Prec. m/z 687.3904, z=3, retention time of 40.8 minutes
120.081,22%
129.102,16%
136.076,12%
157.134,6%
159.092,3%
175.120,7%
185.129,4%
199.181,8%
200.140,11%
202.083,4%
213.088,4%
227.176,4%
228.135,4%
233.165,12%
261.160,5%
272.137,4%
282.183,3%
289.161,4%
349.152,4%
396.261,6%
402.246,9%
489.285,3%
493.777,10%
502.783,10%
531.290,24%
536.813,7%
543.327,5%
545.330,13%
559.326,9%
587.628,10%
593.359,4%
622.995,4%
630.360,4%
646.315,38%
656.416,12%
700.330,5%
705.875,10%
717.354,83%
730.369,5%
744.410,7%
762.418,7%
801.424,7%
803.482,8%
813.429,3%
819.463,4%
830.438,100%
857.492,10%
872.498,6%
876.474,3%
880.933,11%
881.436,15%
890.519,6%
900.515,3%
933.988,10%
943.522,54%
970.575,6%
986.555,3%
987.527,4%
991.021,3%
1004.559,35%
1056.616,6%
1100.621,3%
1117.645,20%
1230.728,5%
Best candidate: FIKGPIFSNIILADEINR - 99%
PTMs: none | Elemental formula: C96H154N24O26 | Theoretical neutral mass: 2059.1466 Da | Precursor mass error: +1.3 ppm | Explained intensity: 75% | Bonds covered: 14 of 17 | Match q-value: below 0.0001 | Protein match: ATPase associated with various cellular activities AAA_3 (Celly_0467, F0R9I0) | Position in protein: 98-115 | Taxon: Cellulophaga lytica | Neutral mass: 2059.149 Da | Stretches of unproven order: F1-I2, K3-P5
Assigned peaks:
120.081,22% Imm-F
129.102,16% unknown
136.076,12% unknown
157.134,6% internal LA-CO
159.092,3% unknown
175.120,7% y1+
185.129,4% internal LA
199.181,8% internal II-CO
200.140,11% internal NI-CO
202.083,4% internal SN
213.088,4% unknown
227.176,4% internal II
228.135,4% internal NI
233.165,12% a2+
261.160,5% b2+
272.137,4% y2-NH3+
282.183,3% unknown
289.161,4% y2+
349.152,4% internal FSN
396.261,6% internal IKGP
402.246,9% y3+
489.285,3% unknown
493.777,10% b9-H2O++
502.783,10% b9++
531.290,24% y4+
536.813,7% unknown
543.327,5% b5+
545.330,13% unknown
559.326,9% b10++
587.628,10% unknown
593.359,4% unknown
622.995,4% unknown
630.360,4% unknown
646.315,38% y5+
656.416,12% b6+
700.330,5% y6-NH3+
705.875,10% unknown
717.354,83% y6+
730.369,5% unknown
744.410,7% unknown
762.418,7% unknown
801.424,7% unknown
803.482,8% b7+
813.429,3% unknown
819.463,4% unknown
830.438,100% y7+
857.492,10% unknown
872.498,6% b8-H2O+
876.474,3% unknown
880.933,11% unknown
881.436,15% unknown
890.519,6% b8+
900.515,3% y16++
933.988,10% unknown
943.522,54% y8+
970.575,6% unknown
986.555,3% b9-H2O+
987.527,4% b9-NH3+
991.021,3% unknown
1004.559,35% b9+
1056.616,6% y9+
1100.621,3% b10-NH3+
1117.645,20% b10+
1230.728,5% b11+

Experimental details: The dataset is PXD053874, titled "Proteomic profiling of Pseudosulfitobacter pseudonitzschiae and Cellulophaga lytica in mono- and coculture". Organisms in this study: Cellulophaga lytica and Pseudosulfitobacter pseudonitzschiae. enzyme=trypsin. Recorded with HCD fragmentation (instrument: Orbitrap Exploris 480).